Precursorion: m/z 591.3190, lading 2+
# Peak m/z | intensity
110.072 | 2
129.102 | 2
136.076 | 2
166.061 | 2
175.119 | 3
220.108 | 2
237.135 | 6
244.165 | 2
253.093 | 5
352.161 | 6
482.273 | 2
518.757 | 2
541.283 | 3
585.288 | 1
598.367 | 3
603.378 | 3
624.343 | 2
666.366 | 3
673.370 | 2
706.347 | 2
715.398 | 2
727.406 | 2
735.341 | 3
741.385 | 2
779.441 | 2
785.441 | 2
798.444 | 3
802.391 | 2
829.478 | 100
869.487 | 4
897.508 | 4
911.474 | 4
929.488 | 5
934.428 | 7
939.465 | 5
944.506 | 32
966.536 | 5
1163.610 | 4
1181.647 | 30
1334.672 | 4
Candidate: GSAPAAEGVAVPR
ID confidence: 0.90
Alternative assignments: -
Mods: none; Formula: C50H84N16O17; Calculated mass: 1180.6200 Da; Mass error: +2.9 ppm; Explained intensity: 7%; Cleavages seen: 6 of 12; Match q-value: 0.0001; Taxon: Chlamydomonas reinhardtii; Residues whose order the peaks leave open: G1-A3, G8-P12
Peak assignments: y1 175.119 | y6 598.367 | y7 727.406 | y8 798.444 | y9 869.487 | y10 966.536
Further peaks fit a co-eluting peptide: VHDPELLTTR/2 at m/z 590.82, with b2 237.135 | b3 352.161 | y5 603.378 | y7 829.478 | y8 944.506

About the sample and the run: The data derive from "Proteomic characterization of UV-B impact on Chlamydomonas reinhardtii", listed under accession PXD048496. This one is from Chlamydomonas reinhardtii. Sample conditions: material: cells, membrane-enriched pellet; treatment: control (UV-B blocked); time: 16 h; medium: High Salt Medium. The protease used was trypsin. MS/MS acquired on Q Exactive HF.